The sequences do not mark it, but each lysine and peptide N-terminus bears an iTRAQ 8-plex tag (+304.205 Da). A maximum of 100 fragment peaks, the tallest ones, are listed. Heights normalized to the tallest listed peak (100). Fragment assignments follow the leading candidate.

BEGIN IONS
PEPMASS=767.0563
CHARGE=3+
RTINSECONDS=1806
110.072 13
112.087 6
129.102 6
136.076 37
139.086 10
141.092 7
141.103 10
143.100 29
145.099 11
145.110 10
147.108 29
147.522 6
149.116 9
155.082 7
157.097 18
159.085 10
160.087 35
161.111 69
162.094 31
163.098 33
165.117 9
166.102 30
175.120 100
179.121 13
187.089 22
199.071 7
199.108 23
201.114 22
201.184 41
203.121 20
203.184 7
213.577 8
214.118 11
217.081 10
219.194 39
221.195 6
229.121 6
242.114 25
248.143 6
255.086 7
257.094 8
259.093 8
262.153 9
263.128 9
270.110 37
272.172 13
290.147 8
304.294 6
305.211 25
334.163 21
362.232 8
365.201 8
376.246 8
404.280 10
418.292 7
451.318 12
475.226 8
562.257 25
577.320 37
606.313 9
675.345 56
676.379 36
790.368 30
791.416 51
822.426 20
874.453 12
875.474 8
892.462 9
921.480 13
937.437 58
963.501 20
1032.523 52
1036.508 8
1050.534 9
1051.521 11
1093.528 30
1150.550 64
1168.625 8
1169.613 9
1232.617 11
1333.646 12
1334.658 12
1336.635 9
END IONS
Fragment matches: 175.120 y1, 1150.550 y11, 937.437 y8, 675.345 y6, 1032.523 b9-H2O, 791.416 b6, 577.320 b4, 1093.528 y10, 790.368 y7, 562.257 y5, 305.211 intact tag, 963.501 b8, 874.453 b7-H2O, 214.118 internal GGV, 892.462 b7, 1050.534 b9, 1336.635 y13, 1036.508 y9, 362.232 b1, 475.226 y4, 290.147 y2, 112.087 imm. R-NH3
First choice: GTGGVDTASVGGVFDISNADR - 0.99
Mods: only the fixed ones
Formula: C89[13C]7H155N28[15N]O36
Calculated mass: 2298.1395 Da
Backbone bonds with an ion: 16 of 20
Observed mass: 2298.147 Da
Residues whose order the peaks leave open: T2-G4, V5-D6, N18-A19

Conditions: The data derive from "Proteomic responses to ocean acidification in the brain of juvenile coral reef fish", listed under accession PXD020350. Sampled organism(s): Acanthochromis polyacanthus. The sample: material: whole brain; time: juvenile, 5 weeks old; extract: protein, tryptic peptides, SCX fractionated; mixed channels: control and elevated CO2 (short-term, long-term, inter-generational) for sensitive and tolerant parental phenotypes. Cleavage enzyme: trypsin. The peptides were measured on Q Exactive HF.